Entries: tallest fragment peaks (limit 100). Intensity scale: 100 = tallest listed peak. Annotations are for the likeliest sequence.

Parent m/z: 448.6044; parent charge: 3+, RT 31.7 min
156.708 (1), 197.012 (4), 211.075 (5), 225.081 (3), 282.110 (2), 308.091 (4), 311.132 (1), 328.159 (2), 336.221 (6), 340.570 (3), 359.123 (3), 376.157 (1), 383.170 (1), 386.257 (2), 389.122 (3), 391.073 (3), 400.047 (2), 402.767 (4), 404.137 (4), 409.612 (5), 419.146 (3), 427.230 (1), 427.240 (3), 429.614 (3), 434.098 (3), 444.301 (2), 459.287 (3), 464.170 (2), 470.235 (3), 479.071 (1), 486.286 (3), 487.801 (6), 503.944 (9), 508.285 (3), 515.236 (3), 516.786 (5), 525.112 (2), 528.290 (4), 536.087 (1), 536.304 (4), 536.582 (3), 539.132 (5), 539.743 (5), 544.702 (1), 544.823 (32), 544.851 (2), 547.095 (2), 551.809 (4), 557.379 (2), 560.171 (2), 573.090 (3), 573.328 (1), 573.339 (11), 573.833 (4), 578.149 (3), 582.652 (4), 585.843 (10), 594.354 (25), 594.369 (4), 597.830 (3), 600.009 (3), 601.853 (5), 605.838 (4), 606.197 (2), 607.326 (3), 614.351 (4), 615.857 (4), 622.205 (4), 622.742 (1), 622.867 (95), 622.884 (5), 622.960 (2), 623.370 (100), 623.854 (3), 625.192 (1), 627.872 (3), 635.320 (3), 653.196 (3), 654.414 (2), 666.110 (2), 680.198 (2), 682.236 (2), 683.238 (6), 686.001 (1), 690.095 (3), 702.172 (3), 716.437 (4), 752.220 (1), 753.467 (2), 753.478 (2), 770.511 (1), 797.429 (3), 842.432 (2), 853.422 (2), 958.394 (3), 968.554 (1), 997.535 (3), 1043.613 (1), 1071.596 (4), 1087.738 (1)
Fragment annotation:
y4: 444.301
y5: 557.379
y7: 770.511
y8++: 459.287
y9++: 487.801
y10++: 544.823
y11++: 594.354
y12++: 622.867
b5: 427.230
y7-NH3: 753.478
y10-NH3: 1071.596
y10-NH3++: 536.304
y11-NH3++: 585.843
y12-NH3++: 614.351
y12++ 13C: 623.370
Proposed peptide: VGVNGFGRIGRLV - very high, 99%
Mods: none; Molecular formula: C60H102N20O15; Calculated mass: 1342.7834 Da; Neutral mass: 1342.791 Da; Order not fixed by the main ion series: G7-R8, G10-V13

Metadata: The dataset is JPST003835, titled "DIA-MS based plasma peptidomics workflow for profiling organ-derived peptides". The sample analysed here came from Mus musculus. The sample: material: liver; extract: endogenous peptide extract. Was there a digestion step? No, the peptides were measured without protease treatment. The instrument used was timsTOF HT.